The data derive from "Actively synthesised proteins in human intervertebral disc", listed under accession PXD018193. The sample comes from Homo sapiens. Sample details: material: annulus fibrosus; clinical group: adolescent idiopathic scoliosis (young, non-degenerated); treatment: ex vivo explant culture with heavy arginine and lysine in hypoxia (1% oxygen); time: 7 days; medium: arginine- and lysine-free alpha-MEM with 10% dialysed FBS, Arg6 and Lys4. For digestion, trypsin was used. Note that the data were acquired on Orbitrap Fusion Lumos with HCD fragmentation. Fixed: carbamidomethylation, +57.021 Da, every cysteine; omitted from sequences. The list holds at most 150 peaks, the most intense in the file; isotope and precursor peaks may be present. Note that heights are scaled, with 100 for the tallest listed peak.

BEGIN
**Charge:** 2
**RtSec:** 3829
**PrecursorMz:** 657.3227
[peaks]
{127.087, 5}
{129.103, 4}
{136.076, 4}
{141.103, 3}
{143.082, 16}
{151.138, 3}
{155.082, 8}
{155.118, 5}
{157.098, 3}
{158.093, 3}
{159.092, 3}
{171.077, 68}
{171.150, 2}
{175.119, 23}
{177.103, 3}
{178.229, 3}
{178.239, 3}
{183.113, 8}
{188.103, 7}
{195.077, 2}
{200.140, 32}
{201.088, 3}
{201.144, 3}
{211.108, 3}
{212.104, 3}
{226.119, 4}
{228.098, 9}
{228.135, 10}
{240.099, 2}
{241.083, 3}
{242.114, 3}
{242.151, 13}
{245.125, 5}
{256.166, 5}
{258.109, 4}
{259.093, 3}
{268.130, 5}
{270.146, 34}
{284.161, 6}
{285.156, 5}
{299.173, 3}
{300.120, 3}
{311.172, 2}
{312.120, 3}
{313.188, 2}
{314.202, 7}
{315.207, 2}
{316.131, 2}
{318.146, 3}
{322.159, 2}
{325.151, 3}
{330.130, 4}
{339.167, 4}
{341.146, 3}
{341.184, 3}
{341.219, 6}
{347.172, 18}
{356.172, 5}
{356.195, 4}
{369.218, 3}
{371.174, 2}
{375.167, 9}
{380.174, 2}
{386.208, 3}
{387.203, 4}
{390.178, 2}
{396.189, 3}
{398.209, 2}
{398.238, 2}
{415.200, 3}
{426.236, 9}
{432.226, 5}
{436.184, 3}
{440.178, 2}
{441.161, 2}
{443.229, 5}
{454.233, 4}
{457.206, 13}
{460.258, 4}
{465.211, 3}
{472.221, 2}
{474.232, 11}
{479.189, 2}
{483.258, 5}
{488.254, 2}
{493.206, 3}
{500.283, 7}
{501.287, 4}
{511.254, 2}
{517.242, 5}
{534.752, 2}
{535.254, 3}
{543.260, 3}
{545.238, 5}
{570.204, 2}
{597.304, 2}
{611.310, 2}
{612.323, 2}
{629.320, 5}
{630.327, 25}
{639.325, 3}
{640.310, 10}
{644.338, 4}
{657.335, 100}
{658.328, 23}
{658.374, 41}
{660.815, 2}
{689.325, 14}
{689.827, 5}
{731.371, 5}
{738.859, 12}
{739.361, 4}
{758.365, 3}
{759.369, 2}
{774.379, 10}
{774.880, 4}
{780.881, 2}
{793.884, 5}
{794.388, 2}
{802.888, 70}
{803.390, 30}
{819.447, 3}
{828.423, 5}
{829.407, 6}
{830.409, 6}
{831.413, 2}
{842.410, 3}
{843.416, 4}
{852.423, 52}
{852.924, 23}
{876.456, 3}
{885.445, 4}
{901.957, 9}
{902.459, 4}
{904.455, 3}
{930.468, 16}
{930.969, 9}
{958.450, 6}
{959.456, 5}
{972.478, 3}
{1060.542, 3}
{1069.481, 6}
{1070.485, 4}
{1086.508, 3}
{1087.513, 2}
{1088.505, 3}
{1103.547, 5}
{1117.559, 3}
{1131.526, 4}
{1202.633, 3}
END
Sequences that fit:
1. NLQEAEEWYK[+4.0251] (confidence 90%)
Modified residues: a SILAC label on K10
Calculated monoisotopic mass: 1312.6237 Da
Explained intensity: 13%
Backbone bonds with an ion: 8 of 9
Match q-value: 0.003
Observed mass: 1312.631 Da
Identified fragments:
136.076 → Y immonium
151.138 → y1+
159.092 → W immonium
200.140 → a2+
201.144 → a2+ iso1
211.108 → b2-NH3+
228.135 → b2+
314.202 → y2+
315.207 → y2+ iso1
339.167 → b3-NH3+
356.195 → b3+
371.174 → y5-NH3++
483.258 → y3-NH3+
500.283 → y3+
501.287 → y3+ iso1
534.752 → y8-H2O++
535.254 → y8-H2O++ iso1
611.310 → y4-H2O+
629.320 → y4+
758.365 → y5+
759.369 → y5+ iso1
829.407 → y6+
830.409 → y6+ iso1
831.413 → y6+ iso2
958.450 → y7+
959.456 → y7+ iso1
1069.481 → y8-NH3+
1070.485 → y8-NH3+ iso1
1086.508 → y8+
1087.513 → y8+ iso1